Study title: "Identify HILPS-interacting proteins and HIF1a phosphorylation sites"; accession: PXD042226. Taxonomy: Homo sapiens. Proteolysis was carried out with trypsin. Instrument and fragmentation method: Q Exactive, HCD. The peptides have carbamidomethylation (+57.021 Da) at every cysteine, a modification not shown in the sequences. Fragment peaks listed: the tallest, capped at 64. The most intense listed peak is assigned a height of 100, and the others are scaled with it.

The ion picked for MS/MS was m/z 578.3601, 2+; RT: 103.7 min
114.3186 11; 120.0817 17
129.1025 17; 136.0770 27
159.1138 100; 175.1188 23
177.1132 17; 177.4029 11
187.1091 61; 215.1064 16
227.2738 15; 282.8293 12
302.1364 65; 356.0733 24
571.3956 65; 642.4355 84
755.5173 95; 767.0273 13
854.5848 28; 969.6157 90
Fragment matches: a2 (159.1138) | y1 (175.1188) | b2 (187.1091) | b3 (302.1364) | y5 (571.3956) | y6 (642.4355) | y7 (755.5173) | y8 (854.5848) | y9 (969.6157)
Likeliest peptide: SVDVLAGLLLR
Probability: 0.99
Competing matches: none close
Modified residues: none | Elemental formula: C52H94N14O15 | Theoretical neutral mass: 1154.7023 Da | Bond coverage: 6 of 10 | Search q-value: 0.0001 | Organism: Homo sapiens | Precursor neutral mass: 1154.706 Da